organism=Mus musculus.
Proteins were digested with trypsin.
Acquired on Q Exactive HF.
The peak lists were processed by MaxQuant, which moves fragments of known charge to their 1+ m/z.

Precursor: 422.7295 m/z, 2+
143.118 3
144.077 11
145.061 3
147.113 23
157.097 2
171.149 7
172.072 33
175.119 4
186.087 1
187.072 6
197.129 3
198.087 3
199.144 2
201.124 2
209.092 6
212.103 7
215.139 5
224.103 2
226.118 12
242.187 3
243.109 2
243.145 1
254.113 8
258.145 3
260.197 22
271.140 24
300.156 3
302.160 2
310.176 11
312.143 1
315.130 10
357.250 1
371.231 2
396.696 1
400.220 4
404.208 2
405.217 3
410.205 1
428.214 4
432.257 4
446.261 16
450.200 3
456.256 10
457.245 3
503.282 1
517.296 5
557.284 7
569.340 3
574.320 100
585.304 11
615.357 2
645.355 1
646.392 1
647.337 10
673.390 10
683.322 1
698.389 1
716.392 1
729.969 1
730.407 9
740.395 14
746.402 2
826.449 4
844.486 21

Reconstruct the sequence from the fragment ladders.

The precursor's neutral mass is 843.444 Da, given m/z 422.7295 and charge 2+.

y ladder (C-terminus first), start = water + proton (19.018):
y1 147.113: +128.095 = K
y2 260.197: +113.084 = L/I
y? 446.261: +186.064 = a gap (could be W, or A + D, or E + G, in either order)
y? 517.296: +71.035 = A
y? 574.320: +57.024 = G
y? 673.390: +99.070 = V
y? 730.407: +57.017 = G
Delta mass, final y ion to intact peptide (MH+): 114.04 = N

b series, read from the N-terminus, beginning at a proton (1.007):
b2 172.072: +171.065 = a gap (could be G + N, in either order)
b3 271.140: +99.068 = V

Putting the steps together: NGVGA[186.064 Da]LK. This is not a full sequence. Read L as L or I.

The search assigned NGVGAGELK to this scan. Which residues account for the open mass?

The gap of 186.064 is GE, calculated 186.064.
Peptide mass: 843.445 Da (calculated).

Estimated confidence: secure
Identified fragments:
a2 144.077
y1 147.113
internal-GV 157.097
b2 172.072
internal-GAG 186.087
internal-GE 187.072
y2-H2O 242.187
a3 243.145
b3-NH3 254.113
y2 260.197
b3 271.140
internal-GEL 300.156
internal-GAGE 315.130
y3-H2O 371.231
y4 446.261
y5 517.296
y6 574.320
y7 673.390
y8 730.407